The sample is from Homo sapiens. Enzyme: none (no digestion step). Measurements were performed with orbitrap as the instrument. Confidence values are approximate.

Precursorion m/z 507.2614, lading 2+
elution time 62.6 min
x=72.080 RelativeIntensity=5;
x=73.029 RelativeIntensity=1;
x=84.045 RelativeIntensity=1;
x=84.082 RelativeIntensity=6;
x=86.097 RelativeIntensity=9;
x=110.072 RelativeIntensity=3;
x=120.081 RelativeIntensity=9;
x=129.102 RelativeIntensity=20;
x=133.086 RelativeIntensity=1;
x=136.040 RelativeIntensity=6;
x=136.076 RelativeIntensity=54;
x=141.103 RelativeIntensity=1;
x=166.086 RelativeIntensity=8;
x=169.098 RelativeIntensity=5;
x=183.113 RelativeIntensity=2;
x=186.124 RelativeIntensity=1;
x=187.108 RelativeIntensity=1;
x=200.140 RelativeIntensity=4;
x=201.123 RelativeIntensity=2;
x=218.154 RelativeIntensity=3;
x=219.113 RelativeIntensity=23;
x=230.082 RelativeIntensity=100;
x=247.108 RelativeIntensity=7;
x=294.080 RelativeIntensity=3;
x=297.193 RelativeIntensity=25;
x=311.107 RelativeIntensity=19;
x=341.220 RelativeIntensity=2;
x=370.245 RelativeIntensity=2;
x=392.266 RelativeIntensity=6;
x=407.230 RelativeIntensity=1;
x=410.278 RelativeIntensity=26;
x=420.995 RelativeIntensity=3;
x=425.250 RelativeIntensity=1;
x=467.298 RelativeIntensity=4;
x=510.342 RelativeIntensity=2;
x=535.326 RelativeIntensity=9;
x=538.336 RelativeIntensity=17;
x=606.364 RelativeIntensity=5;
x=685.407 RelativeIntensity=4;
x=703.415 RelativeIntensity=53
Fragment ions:
166.09,y1 +F
407.23,y4 +IGA
535.33,y5 +K
606.36,y6 +A
703.42,y7 +P
311.11,b2 +YM(ox)
219.11,y2-18
247.11,b2-64
297.19,int PAK
370.25,int AKIG
410.28,int PAKI
467.30,int PAKIG
538.34,int PAKIGA
84.08,imm(K-17)
86.10,imm(L/I)
120.08,imm(F)
136.08,imm(Y)
Candidate: YM(ox)PAKIGAF - firm
Mass error: +3.0 ppm
Matched intensity: 61%
Cleavages seen: 5 of 8
Species: Homo sapiens
Neutral mass: 1012.508 Da
Residues the ladder does not order: Y1-M2, I6-A8